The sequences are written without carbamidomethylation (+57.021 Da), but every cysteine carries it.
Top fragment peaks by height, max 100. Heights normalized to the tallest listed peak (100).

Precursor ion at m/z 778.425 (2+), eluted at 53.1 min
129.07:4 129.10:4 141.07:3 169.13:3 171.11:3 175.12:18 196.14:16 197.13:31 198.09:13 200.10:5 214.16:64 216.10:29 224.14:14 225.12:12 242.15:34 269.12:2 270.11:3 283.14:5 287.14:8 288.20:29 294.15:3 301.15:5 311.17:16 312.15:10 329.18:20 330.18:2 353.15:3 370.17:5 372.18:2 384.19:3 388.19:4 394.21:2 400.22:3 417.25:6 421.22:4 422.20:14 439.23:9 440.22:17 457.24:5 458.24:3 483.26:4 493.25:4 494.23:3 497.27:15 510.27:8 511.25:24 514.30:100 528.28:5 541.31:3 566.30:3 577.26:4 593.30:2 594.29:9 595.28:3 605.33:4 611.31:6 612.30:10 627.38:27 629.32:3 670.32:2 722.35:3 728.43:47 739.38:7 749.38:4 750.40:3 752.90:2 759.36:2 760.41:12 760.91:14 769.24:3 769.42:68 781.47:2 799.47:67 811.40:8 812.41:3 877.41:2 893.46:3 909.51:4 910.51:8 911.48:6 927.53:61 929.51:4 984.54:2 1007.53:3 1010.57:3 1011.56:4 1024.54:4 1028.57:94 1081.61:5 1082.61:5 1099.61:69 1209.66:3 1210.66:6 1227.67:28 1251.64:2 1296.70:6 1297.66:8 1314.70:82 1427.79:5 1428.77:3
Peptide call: QLSQATQATLPELR
Confidence: very strong
Other contenders: none
Formula: C66H114N20O23; Calculated mass: 1554.8366 Da; Intensity explained: 82%; Bond coverage: 13 of 13; Protein: B30.2/SPRY domain-containing protein (si:ch211-14a17.10, A0A8P4GA14); Protein positions: 601-614; Species: Dicentrarchus labrax
What each peak is:
175.12: y1
198.09: int SQ-H2O
200.10: int QA
214.16: a2
216.10: int SQ
224.14: b2-H2O
225.12: b2-NH3
242.15: b2
269.12: int SQA-H2O
283.14: int QAT-H2O
287.14: int SQA
288.20: y2
301.15: int QAT
311.17: b3-H2O
312.15: b3-NH3
329.18: b3
388.19: int SQAT
400.22: y3-NH3
417.25: y3
439.23: b4-H2O
440.22: b4-NH3
457.24: b4
497.27: y4-NH3
510.27: b5-H2O
511.25: b5-NH3
514.30: y4
528.28: b5
541.31: y10-H2O++
605.33: y11-H2O++
611.31: b6-H2O
612.30: b6-NH3
627.38: y5
629.32: b6
728.43: y6
739.38: b7-H2O
769.42: precursor-H2O++
799.47: y7
811.40: b8-NH3
909.51: y8-H2O
927.53: y8
1010.57: y9-H2O
1024.54: b10-H2O
1028.57: y9
1099.61: y10
1209.66: y11-H2O
1227.67: y11
1296.70: y12-H2O
1297.66: y12-NH3
1314.70: y12
1427.79: y13

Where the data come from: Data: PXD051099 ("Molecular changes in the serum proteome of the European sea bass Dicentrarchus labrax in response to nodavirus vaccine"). Material from Dicentrarchus labrax was analysed. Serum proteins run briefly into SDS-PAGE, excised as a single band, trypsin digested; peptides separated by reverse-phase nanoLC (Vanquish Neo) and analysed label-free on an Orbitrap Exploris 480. Digestion: trypsin. The instrument used was Orbitrap Exploris 480.